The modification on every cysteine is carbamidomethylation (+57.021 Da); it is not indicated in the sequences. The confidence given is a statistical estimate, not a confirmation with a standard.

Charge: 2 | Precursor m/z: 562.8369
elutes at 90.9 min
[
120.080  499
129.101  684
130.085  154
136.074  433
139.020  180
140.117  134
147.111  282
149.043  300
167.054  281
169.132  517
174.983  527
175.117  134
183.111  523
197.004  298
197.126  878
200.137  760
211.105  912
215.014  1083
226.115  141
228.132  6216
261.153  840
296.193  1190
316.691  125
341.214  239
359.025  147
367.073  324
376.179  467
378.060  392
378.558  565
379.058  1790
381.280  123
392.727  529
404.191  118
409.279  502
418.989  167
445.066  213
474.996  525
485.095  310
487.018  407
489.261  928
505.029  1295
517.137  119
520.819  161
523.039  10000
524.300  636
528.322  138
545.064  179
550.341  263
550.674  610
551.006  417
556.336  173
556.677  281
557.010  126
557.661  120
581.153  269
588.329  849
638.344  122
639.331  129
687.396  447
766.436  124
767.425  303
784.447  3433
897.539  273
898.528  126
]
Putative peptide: LNIPVVLDNK - 99%
Chemical formula: C51H89N13O15; Explained intensity: 43%; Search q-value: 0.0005; Measured neutral mass: 1123.659 Da; Order not shown by the fragments: L1-N2
Labelled peaks:
[
120.080  499 "none"
129.101  684 "y1-H2O"
130.085  154 "y1-NH3"
136.074  433 "none"
139.020  180 "none"
140.117  134 "none"
147.111  282 "y1"
149.043  300 "none"
167.054  281 "none"
169.132  517 "none"
174.983  527 "none"
175.117  134 "none"
183.111  523 "none"
197.004  298 "none"
197.126  878 "none"
200.137  760 "a2"
211.105  912 "b2-NH3"
215.014  1083 "none"
226.115  141 "none"
228.132  6216 "b2"
261.153  840 "y2"
296.193  1190 "PVV internal"
316.691  125 "none"
341.214  239 "b3"
359.025  147 "none"
367.073  324 "none"
376.179  467 "y3"
378.060  392 "none"
378.558  565 "none"
379.058  1790 "none"
381.280  123 "none"
392.727  529 "y7²⁺"
404.191  118 "none"
409.279  502 "IPVV internal"
418.989  167 "none"
445.066  213 "none"
474.996  525 "none"
485.095  310 "none"
487.018  407 "none"
489.261  928 "y4"
505.029  1295 "none"
517.137  119 "none"
520.819  161 "none"
523.039  10000 "none"
524.300  636 "PVVLD internal"
528.322  138 "none"
545.064  179 "none"
550.341  263 "none"
550.674  610 "none"
551.006  417 "none"
556.336  173 "none"
556.677  281 "none"
557.010  126 "none"
557.661  120 "none"
581.153  269 "none"
588.329  849 "y5"
638.344  122 "PVVLDN internal"
639.331  129 "none"
687.396  447 "y6"
766.436  124 "y7-H2O"
767.425  303 "y7-NH3"
784.447  3433 "y7"
897.539  273 "none"
898.528  126 "none"
]

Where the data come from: Recorded for this sample: organism: Nicotiana benthamiana. Digest: trypsin. The mass spectrometer used was Orbitrap Exploris 480, with HCD as the fragmentation method.